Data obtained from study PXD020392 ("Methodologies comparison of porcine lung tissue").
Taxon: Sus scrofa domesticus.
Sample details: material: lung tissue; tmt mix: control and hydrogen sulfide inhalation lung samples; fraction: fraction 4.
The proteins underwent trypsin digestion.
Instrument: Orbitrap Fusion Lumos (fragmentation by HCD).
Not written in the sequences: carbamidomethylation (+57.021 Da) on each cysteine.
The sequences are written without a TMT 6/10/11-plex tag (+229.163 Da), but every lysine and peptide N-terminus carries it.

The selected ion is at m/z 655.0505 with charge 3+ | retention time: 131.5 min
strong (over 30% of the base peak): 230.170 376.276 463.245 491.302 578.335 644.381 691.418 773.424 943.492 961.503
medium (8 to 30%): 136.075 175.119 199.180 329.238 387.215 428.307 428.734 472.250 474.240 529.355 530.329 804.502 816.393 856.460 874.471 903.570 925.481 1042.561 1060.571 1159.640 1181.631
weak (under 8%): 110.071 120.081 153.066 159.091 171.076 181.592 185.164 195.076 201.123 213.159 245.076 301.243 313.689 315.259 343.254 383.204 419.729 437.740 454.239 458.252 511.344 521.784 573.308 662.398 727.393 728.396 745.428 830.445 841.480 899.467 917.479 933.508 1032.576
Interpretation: VVTDETSVVLISDK
Match confidence: very high
Modified residues: only the fixed ones
Precursor error: +0.3 ppm
Bonds covered: 13 of 13
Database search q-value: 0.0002
Neutral mass: 1962.130 Da
Order taken from the database: none
Peak annotations: b7-H2O at 943.492, y3 at 578.335, y1 at 376.276, b4 at 644.381, tag ion at 230.170, y4 at 691.418, b7 at 961.503, b5 at 773.424, y2 at 491.302, y5 at 804.502, b2 at 428.307, b6 at 874.471, b3 at 529.355, b8 at 1060.571, b8-H2O at 1042.561, b1 at 329.238, b6-H2O at 856.460, b9 at 1159.640, y6 at 903.570, a1 at 301.243, a7 at 933.508, internal-VL-CO at 185.164, internal-DE at 245.076, a8 at 1032.576, a5 at 745.428, internal-VL at 213.159, b3-H2O at 511.344, internal-VT at 201.123